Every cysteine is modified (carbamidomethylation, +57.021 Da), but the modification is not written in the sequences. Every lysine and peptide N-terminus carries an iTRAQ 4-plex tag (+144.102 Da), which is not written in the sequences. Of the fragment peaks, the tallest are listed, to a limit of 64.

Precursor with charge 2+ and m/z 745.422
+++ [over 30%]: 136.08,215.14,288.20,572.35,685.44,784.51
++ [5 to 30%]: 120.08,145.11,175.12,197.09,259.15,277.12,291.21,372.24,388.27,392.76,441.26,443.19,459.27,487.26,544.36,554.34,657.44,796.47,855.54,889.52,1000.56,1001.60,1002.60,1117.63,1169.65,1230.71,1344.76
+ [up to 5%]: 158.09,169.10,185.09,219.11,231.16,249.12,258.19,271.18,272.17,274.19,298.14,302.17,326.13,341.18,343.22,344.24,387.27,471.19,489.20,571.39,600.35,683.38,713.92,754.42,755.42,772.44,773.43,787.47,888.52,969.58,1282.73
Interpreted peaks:
y2	215.14
b6	685.44
b5	572.35
b7	784.51
b8	855.54
b5-H2O	554.34
b4	459.27
imm(F)	120.08
b9	1002.60
a5	544.36
whole tag	145.11
b3	372.24
a6	657.44
b4-H2O	441.26
FE internal	277.12
b1	258.19
FE-CO internal	249.12
AF internal	219.11
SP internal	185.09
y4-H2O	341.18
a3	344.24
y3	302.17
First choice: LGGSLIVAFEGSPV - secure, 99%
Modifications: only the fixed ones
Molecular formula: C66[13C]3H112N15[15N]O20
Explained intensity: 55%
Backbone bonds with an ion: 10 of 13
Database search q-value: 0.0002
Taxon: Mus musculus
Residues the ladder does not order: E10-G11, P13-V14

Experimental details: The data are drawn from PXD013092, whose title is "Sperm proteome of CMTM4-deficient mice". The sample was obtained from Mus musculus. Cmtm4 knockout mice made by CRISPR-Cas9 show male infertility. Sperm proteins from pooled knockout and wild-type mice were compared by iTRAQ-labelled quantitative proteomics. The digesting enzyme was trypsin. The mass spectrometer used for acquisition was Q Exactive.